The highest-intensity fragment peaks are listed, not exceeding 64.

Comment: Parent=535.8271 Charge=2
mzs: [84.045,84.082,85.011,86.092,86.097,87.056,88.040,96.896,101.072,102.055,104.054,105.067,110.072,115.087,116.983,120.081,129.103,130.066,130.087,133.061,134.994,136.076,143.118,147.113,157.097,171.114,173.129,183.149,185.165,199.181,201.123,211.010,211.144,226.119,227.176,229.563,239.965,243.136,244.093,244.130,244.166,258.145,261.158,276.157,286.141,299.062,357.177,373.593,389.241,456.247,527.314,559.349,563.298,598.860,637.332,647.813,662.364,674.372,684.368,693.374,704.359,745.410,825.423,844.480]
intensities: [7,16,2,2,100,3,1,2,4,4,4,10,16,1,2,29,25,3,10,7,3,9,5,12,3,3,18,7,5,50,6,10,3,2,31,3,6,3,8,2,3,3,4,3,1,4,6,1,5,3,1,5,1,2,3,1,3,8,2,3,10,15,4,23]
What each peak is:
147.113 → y1
276.157 → y2
389.241 → y3
559.349 → y5
674.372 → y6
745.410 → y7
844.480 → y8
227.176 → b2
129.103 → y1-H2O
130.087 → y1-NH3
258.145 → y2-H2O
199.181 → a2
527.314 → precursor-NH3^2
143.118 → int(VA-CO)
171.114 → int(VA)
243.136 → int(IE)
286.141 → int(VAD)
357.177 → int(VADA)
84.045 → Imm-E-H2O
84.082 → Imm-K-NH3
86.097 → Imm-L/I
88.040 → Imm-D
102.055 → Imm-E
Hits: {"LLVADAVIEK": "almost certain, 99%"}
PTMs: none
Molecular formula: C49H87N11O15
Mass error: +1.2 ppm
Matched intensity: 61%
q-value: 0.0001
Source protein: Tryptophan--tRNA ligase, mitochondrial (Wars2, Q9CYK1)
Position in protein: 304-313
Order not shown by the fragments: A6-V7

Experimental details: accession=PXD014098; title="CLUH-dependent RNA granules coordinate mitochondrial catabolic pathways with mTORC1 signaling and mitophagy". Taxonomy: Mus musculus. Experimental condition: material: primary hepatocytes; genotype: liver-specific Cluh knockout. The proteins underwent trypsin digestion. The instrument in this experiment was Q Exactive; ions were fragmented by HCD.